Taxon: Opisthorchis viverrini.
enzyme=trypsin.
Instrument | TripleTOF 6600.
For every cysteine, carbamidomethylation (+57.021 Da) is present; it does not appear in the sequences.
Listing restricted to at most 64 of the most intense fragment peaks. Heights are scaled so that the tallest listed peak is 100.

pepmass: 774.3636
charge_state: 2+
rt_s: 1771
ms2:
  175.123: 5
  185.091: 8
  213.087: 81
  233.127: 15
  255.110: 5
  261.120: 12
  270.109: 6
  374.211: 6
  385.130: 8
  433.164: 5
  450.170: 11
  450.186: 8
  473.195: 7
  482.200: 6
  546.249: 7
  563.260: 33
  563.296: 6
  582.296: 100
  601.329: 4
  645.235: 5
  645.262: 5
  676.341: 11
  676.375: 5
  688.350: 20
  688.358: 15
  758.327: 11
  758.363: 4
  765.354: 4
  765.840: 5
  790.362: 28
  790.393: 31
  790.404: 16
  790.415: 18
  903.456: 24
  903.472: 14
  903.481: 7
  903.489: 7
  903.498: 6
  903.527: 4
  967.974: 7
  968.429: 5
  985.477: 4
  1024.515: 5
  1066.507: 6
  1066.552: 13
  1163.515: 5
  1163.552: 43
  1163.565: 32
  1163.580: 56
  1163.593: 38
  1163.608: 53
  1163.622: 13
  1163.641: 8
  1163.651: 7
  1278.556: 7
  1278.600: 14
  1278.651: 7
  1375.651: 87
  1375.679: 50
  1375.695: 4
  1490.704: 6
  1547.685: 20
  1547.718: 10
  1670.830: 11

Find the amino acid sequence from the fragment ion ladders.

The precursor is at m/z 774.3636, its charge is 2+, and its neutral mass is 1546.713 Da.

y-ion ladder, read starting at the C-terminus, from H2O plus a proton (19.018):
y 450.170: +431.152 = an unresolved gap
y 563.260: +113.090 = L/I
y 676.341: +113.081 = L/I
y 790.393: +114.052 = N
y 903.472: +113.079 = L/I
y 1066.552: +163.080 = Y
y 1163.593: +97.041 = P
y 1375.679: +212.086 = perhaps D + P (order unknown)
y 1490.704: +115.025 = D
Spacing between the final y ion and MH+: 57.02 = G

b series (read from the N-terminus; start 1.007, a proton):
b 270.109: +269.102 = an unresolved gap
b 385.130: +115.021 = D
b 645.262: +260.132 = perhaps L/I + M(+15.99), or P + Y (order unknown)
b 758.327: +113.065 = L/I

Joining the ladders at b 270.109 and y 1375.679: 97.06 = P

That gives GDPDPYLNLL[gap 431.152]; these steps do not settle the rest. L is written for L/I.

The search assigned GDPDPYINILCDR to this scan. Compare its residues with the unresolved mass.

The gap of 431.152 is C[Carbamidomethyl]DR, calculated 431.159.
Total: 1546.709 Da calculated, 1546.713 Da from the precursor.

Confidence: very strong
Peaks accounted for: 450.170 [y3 +CDR], 563.260 [y4 +L], 676.341 [y5 +I], 790.393 [y6 +N], 903.472 [y7 +I], 1066.552 [y8 +Y], 1163.593 [y9 +P], 582.296 [y9++], 1278.600 [y10 +D], 1375.679 [y11 +P], 688.350 [y11++], 1490.704 [y12 +D], 270.109 [b3 +GDP], 385.130 [b4 +D], 645.262 [b6 +PY], 758.327 [b7 +I], 985.477 [b9 +NI], 968.429 [b9-NH3], 765.354 [precursor-H2O++], 765.840 [precursor-NH3++], 1547.718 [precursor]